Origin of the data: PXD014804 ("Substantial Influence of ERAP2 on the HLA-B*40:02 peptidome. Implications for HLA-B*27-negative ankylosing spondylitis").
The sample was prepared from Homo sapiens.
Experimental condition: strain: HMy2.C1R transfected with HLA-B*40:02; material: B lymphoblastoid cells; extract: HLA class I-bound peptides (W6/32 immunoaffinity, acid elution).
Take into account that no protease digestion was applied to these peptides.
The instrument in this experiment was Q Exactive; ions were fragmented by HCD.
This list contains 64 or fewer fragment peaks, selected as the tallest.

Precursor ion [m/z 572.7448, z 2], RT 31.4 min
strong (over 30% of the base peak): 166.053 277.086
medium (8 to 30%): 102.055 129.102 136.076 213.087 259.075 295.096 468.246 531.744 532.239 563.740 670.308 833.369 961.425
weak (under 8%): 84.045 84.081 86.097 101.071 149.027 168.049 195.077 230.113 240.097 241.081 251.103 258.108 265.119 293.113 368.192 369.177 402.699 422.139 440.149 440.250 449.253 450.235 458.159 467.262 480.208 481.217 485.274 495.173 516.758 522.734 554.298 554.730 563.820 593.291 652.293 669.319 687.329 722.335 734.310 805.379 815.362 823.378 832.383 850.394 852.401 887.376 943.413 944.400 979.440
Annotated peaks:
y_1 +M(ox)	166.053
y_2 +E	295.096
y_3 +Y	458.159
y_7	887.376
b_2 +QE	258.108
b_4 +KV	485.274
b_6 +SD	687.329
b_7 +Y	850.394
b_8 +E	979.440
y_2-H2O	277.086
y_3-H2O	440.149
y_7-CH4SO	823.378
b_2-H2O	240.097
b_2-NH3	241.081
b_3-H2O	368.192
b_3-NH3	369.177
b_4-H2O	467.262
b_4-NH3	468.246
b_5-H2O	554.298
b_6-H2O	669.319
b_6-NH3	670.308
b_7-H2O	832.383
b_7-NH3	833.369
b_8-H2O	961.425
b_8-H2O 2+	481.217
a_1	101.071
a_2	230.113
parent-H2O 2+	563.740
int(YE-CO)	265.119
int(YE)	293.113
int(SDYE)	495.173
imm(E-H2O)	84.045
imm(K-NH3)	84.081
imm(E)	102.055
imm(Y)	136.076
Plausible peptides:
#1 QEKVSDYEM(ox) - very high
PTMs: oxidation on M9 | Formula: C47H73N11O20S | Theoretical neutral mass: 1143.4754 Da | Share of listed intensity explained: 73% | Backbone bonds with an ion: 5 of 8 | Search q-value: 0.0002 | Neutral mass: 1143.475 Da | Order taken from the database: Q1-E2, K3-V4, S5-D6